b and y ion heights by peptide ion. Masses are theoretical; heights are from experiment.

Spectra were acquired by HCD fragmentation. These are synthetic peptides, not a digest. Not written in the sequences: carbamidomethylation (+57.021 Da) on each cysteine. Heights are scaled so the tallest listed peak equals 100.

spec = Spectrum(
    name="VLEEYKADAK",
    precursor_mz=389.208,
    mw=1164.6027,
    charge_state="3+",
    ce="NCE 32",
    mz=[953.457,824.415,695.372,533.774,532.309,477.232,404.214,348.190,333.177,218.150,213.160,147.113],
    relInt=[18,35,34,12,25,10,36,9,13,100,9,62],
    ion=["y8","y7","y6","y9 2+","y5","y8 2+","y4","y6 2+","y3","y2","b2","y1"]
)

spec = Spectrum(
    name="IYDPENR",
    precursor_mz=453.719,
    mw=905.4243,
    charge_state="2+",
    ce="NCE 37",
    mz=[793.348,630.284,515.257,418.204,289.162,175.119],
    relInt=[11,10,100,4,16,20],
    ion=["y6","y5","y4","y3","y2","y1"]
)

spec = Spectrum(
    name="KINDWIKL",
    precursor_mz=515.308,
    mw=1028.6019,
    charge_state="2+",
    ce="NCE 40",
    mz=[901.514,788.430,770.420,657.336,471.256,373.281,356.229,260.197,242.186,132.102],
    relInt=[4,13,17,26,28,11,17,100,27,38],
    ion=["y7","y6","b6","b5","b4","y3","b3","y2","b2","y1"]
)

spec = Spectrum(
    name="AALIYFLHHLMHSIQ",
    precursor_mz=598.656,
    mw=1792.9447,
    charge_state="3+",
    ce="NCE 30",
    mz=[1115.578,1002.494,865.435,861.961,826.443,769.900,728.376,724.387,713.358,631.827,615.292,558.293,501.751,484.251,369.250,260.160,256.166,147.076,143.081],
    relInt=[6,16,21,11,33,79,10,8,100,41,12,17,17,20,5,21,62,71,35],
    ion=["y9","y8","y7","y14 2+","y13 2+","y12 2+","y6","b12 2+","y11 2+","y10 2+","y5","y9 2+","y8 2+","y4","b4","y2","b3","y1","b2"]
)